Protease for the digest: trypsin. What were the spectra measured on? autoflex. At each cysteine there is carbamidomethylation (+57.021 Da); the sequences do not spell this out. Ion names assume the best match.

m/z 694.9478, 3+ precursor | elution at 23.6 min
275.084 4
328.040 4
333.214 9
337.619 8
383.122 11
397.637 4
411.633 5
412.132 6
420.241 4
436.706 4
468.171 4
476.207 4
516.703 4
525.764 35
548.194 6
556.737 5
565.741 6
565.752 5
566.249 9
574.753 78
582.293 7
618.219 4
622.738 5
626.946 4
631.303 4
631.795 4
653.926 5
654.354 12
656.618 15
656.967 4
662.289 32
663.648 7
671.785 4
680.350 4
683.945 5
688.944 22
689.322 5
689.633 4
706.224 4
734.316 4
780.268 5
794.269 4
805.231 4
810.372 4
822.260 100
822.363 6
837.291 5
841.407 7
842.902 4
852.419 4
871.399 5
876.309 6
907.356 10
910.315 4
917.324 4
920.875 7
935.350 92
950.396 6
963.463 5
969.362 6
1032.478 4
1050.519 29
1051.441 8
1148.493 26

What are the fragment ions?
{"y3": 333.214, "b6^2": 383.122, "b7^2": 411.633, "y4": 420.241, "b8^2": 468.171, "b9^2": 516.703, "y10-H3PO4^2": 525.764, "b4": 548.194, "y10-H2O^2": 565.752, "y10-NH3^2": 566.249, "y10^2": 574.753, "b11-H2O^2": 622.738, "y11^2": 631.303, "y6": 654.354, "p-H3PO4^3": 662.289, "p-H2O^3": 688.944, "a7": 794.269, "b7": 822.260, "y8-H3PO4": 852.419, "a8": 907.356, "b16-H2O^2": 910.315, "b8-H2O": 917.324, "y16-H2O^2": 920.875, "b8": 935.350, "y8": 950.396, "y10-H3PO4": 1050.519, "y9": 1051.441, "y10": 1148.493}

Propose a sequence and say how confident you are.
1. HSYCCGGLPTES[Phospho]PHSSVK [fairly confident, 95%]